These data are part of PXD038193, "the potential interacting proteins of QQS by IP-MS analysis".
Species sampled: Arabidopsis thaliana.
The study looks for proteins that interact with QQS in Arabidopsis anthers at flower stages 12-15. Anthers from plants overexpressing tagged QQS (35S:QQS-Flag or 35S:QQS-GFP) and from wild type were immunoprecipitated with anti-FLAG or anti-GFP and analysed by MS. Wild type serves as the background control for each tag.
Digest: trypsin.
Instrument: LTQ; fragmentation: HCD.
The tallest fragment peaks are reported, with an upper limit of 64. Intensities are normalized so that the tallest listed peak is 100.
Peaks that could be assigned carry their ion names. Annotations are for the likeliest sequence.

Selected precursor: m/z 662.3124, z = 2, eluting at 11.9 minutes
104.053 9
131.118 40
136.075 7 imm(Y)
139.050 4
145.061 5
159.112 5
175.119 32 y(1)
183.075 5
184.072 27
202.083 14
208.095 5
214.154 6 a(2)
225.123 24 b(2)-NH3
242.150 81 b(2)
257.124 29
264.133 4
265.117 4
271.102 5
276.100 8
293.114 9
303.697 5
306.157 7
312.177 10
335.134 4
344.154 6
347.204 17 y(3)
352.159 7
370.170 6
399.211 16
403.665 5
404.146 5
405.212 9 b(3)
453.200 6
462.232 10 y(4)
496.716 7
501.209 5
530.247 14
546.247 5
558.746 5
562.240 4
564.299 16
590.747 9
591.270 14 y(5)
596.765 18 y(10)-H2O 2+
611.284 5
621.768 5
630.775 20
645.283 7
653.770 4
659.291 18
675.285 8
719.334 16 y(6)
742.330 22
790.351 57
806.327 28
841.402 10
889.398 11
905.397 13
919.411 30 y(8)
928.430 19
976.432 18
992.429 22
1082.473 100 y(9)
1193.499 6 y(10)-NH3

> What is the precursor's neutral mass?
Neutral mass: 1322.610 Da; formula: (m/z − 1.00728) × 2.

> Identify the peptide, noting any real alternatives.
#1 IQYEAQEDATR | 0.99

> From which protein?
Serine/arginine-rich splicing factor RS40 (RS40, P92965), residues 136 to 146; it is shared, with other genes numbering 7.

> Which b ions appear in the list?
b2 and b3.